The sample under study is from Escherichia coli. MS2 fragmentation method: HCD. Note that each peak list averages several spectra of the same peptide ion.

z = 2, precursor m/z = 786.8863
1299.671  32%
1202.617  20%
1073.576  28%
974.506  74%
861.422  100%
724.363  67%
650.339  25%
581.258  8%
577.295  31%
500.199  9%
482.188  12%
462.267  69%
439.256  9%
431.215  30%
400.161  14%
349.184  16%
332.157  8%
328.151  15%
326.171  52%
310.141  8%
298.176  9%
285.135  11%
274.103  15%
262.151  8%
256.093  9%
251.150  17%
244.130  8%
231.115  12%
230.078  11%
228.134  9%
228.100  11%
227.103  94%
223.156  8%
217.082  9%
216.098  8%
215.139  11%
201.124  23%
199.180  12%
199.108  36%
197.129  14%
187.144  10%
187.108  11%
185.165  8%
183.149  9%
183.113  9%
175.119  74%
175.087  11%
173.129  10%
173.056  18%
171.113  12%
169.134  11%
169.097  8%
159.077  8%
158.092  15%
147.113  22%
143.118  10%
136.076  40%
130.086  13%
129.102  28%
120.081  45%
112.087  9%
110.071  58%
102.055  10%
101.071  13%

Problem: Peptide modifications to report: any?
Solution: No.

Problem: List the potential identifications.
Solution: GDTPEVLHFDISSR
Confidence: 99%

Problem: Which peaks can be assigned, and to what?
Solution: y7 861.422, int. PE 227.103, y8 974.506, y1 175.119, y4 462.267, y6 724.363, H immonium 110.071, int. PEV 326.171, F immonium 120.081, int. TP 199.108, y11 1299.671, y5 577.295, y7++ 431.215, y9 1073.576, y11++ 650.339, int. IS 201.124, y10 1202.617, b2 173.056, int. LH 251.150, y3 349.184, b3 274.103, int. TPE 328.151, y1-NH3 158.092, int. HFD 400.161, b5-H2O 482.188, int. TP-CO 171.113, int. HF 285.135, E immonium 102.055, int. IS-CO 173.129, b3-H2O 256.093, b5 500.199, R-NH3 immonium 112.087, int. IS-H2O 183.113, int. PEVL 439.256, int. DT 217.082, y3-NH3 332.157, int. LH-CO 223.156, y2 262.151, b6-H2O 581.258, int. TPE-H2O 310.141

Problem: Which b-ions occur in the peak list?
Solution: b2, b3 and b5.

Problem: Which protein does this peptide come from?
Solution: Anti-sigma-E factor RseA (rseA, P0AFX7), residues 45 to 58.

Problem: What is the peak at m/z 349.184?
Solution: m/z 349.184 is identified as y3, representing the last 3 residues (SSR), charge 1+.

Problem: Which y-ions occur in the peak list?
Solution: y1, y2, y3, y4, y5, y6, y7, y8, y9, y10 and y11.